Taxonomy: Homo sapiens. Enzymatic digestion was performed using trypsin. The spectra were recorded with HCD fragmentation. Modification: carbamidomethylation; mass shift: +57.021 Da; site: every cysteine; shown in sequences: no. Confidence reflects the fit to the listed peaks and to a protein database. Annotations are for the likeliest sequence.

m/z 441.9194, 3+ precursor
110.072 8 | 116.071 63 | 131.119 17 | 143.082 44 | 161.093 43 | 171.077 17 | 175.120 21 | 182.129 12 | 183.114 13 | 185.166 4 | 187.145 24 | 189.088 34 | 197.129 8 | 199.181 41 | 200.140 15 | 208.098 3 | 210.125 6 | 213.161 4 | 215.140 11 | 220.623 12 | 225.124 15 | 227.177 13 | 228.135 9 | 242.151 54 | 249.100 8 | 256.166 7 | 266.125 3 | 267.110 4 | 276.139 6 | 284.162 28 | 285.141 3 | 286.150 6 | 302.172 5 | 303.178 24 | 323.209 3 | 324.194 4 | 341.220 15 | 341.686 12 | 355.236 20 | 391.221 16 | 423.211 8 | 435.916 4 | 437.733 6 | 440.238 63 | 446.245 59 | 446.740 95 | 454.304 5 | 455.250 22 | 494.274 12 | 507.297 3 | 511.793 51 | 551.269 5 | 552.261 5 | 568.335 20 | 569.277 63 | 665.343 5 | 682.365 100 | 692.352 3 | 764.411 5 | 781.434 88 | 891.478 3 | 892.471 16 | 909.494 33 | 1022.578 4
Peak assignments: 175.120 is y1 | 303.178 is y2 | 440.238 is y3 | 220.623 is y3^2 | 569.277 is y4 | 285.141 is y4^2 | 682.365 is y5 | 341.686 is y5^2 | 781.434 is y6 | 391.221 is y6^2 | 909.494 is y7 | 455.250 is y7^2 | 1022.578 is y8 | 511.793 is y8^2 | 568.335 is y9^2 | 189.088 is b2 | 302.172 is b3 | 286.150 is y2-NH3 | 423.211 is y3-NH3 | 551.269 is y4-H2O | 665.343 is y5-NH3 | 764.411 is y6-NH3 | 892.471 is y7-NH3 | 446.740 is y7-NH3^2 | 171.077 is b2-H2O | 284.162 is b3-H2O | 161.093 is a2 | 435.916 is precursor-H2O^3 | 185.166 is VL-CO internal | 187.145 is TL-CO internal | 197.129 is TL-H2O internal | 199.181 is LL-CO internal | 200.140 is QV-CO internal | 213.161 is VL internal | 215.140 is TL internal | 227.177 is LL internal | 228.135 is QV internal | 242.151 is LQ internal | 266.125 is HQ internal | 267.110 is Q[Deamidated]H internal | 341.220 is LQV internal | 355.236 is LLQ internal | 454.304 is LLQV internal | 110.072 is immonium H
Shortlist:
1. STLLQVLQ[Deamidated]HQR (99%)
Modifications: deamidation on Q8
Theoretical neutral mass: 1322.7306 Da
Mass error: +4.3 ppm
Bonds covered: 9 of 10
Protein match: Tetratricopeptide repeat protein 4 (TTC4, O95801)
Protein positions: 344-354
Species: Homo sapiens
Order not fixed by the main ion series: S1-T2